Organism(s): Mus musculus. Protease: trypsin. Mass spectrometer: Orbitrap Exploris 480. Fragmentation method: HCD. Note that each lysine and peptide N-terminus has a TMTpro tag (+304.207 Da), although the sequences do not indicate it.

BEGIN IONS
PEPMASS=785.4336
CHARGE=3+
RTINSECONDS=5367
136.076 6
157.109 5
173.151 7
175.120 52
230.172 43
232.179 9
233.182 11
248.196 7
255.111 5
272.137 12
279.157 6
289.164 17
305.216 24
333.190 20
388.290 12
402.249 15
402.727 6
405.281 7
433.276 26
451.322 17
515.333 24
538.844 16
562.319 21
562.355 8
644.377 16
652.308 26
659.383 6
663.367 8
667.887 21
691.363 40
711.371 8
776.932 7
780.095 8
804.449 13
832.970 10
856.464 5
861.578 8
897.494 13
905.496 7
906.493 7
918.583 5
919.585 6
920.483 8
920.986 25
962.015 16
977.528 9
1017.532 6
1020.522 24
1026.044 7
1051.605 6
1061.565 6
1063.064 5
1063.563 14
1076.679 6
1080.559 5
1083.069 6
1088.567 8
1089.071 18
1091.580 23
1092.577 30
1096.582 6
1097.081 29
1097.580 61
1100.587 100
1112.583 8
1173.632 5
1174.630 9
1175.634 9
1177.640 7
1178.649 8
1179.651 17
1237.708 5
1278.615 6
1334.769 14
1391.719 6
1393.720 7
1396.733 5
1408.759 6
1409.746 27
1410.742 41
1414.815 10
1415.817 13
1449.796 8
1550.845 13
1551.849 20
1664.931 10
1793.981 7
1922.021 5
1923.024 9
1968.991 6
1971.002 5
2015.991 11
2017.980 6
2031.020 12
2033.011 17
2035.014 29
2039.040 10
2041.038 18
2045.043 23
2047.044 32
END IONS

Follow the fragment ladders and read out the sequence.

The 3+ precursor at m/z 785.4336 corresponds to a neutral mass of 2353.279 Da.

y series, read from the C-terminus, starting from water plus a proton (19.018):
y1 175.120: +156.102 = R
y2 289.164: +114.044 = N
y3 402.249: +113.085 = L/I
y4 515.333: +113.084 = L/I
y5 644.377: +129.044 = E
y6 1076.679: +432.302 = K(+304.21)
y8 1334.769: +258.090 = a mass that would fit E + E
y9 1449.796: +115.027 = D
y10 1550.845: +101.049 = T
y? 1922.021: +371.176 = a gap (residues unknown)
From the last y ion up to MH+: 432.27 = Q with the terminal +304.21

b ladder, starting at 1.007 for a proton, read from the N-terminus:
b1 433.276: +432.269 = Q with the terminal +304.21
b2 562.319: +129.043 = E
b3 691.363: +129.044 = E
b4 804.449: +113.086 = L/I
b5 905.496: +101.047 = T
b6 1020.522: +115.026 = D
b8 1278.615: +258.093 = a mass that would fit E + E

Partial sequence: QEELTD<gap 258.093>KELLNR. Mass does not tell L from I, so L stands for either.

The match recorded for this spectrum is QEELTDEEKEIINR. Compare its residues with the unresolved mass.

258.093 Da is EE, whose residues add up to 258.085.
Peptide mass: 2353.262 Da (calculated).

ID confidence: 99%
Marked peaks: 175.12 -> y1, 289.16 -> y2, 402.25 -> y3, 515.33 -> y4, 644.38 -> y5, 1076.68 -> y6, 538.84 -> y6++, 1334.77 -> y8, 667.89 -> y8++, 1449.80 -> y9, 1550.85 -> y10, 1922.02 -> y13, 433.28 -> b1, 562.32 -> b2, 691.36 -> b3, 804.45 -> b4, 905.50 -> b5, 1020.52 -> b6, 1278.62 -> b8, 920.48 -> b10++, 157.11 -> y1-H2O, 272.14 -> y2-NH3, 405.28 -> a1, 663.37 -> a3, 1177.64 -> precursor++, 305.22 -> cleaved tag, 906.49 -> b5 M+1, 1551.85 -> y10 M+1, 1923.02 -> y13 M+1